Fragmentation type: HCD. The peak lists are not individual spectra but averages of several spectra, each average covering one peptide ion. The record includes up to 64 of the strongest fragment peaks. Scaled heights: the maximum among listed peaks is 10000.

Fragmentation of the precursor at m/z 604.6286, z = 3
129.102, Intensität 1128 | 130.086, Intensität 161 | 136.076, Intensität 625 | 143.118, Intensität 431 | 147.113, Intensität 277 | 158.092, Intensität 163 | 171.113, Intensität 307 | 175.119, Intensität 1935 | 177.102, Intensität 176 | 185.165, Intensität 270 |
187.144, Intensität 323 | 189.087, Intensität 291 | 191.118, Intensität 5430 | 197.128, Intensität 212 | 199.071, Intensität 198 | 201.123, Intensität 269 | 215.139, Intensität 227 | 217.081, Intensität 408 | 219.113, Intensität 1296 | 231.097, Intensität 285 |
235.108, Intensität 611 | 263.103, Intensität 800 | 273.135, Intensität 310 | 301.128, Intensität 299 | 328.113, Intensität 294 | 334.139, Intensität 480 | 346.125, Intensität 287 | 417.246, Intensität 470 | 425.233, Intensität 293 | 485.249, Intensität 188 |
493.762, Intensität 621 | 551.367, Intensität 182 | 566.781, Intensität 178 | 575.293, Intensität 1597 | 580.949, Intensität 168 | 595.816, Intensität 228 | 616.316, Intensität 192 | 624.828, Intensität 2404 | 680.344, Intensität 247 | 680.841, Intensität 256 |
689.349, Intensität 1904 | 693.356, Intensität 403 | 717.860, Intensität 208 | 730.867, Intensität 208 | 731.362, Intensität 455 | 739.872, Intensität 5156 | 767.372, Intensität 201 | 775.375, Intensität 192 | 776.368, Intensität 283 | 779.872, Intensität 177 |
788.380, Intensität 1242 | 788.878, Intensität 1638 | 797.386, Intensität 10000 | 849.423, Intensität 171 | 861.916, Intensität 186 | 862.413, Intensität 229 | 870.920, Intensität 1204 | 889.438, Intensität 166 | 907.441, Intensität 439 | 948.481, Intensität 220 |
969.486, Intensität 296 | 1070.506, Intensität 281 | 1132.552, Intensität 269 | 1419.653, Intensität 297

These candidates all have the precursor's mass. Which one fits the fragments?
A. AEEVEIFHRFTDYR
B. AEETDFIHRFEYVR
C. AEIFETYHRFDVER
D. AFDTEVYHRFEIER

Candidate D. Looking at matched b and y ions, we get 3 for A, 2 for B, 2 for C and 13 for D.

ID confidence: firm
Peak annotations: 136.076 [Y immonium], 158.092 [y1-NH3], 175.119 [y1], 189.087 [int(DT-CO)], 191.118 [a2], 199.071 [int(DT-H2O)], 217.081 [int(DT)], 219.113 [b2], 231.097 [int(TE)], 235.108 [int(FD-CO)], 263.103 [int(FD)], 273.135 [int(YH-CO)], 301.128 [int(YH)], 328.113 [int(DTE-H2O)], 334.139 [b3], 346.125 [int(DTE)], 417.246 [y3], 425.233 [y6^2+], 485.249 [y7-NH3^2+], 493.762 [y7^2+], 566.781 [y8-NH3^2+], 575.293 [y8^2+], 580.949 [y13^3+], 616.316 [y9-NH3^2+], 624.828 [y9^2+], 680.344 [y10-H2O^2+], 680.841 [y10-NH3^2+], 689.349 [y10^2+], 693.356 [y5], 730.867 [y11-H2O^2+], 731.362 [y11-NH3^2+], 739.872 [y11^2+], 788.380 [y12-H2O^2+], 788.878 [y12-NH3^2+], 797.386 [y12^2+], 861.916 [y13-H2O^2+], 862.413 [y13-NH3^2+], 870.920 [y13^2+], 969.486 [y7-NH3], 1132.552 [y8-NH3]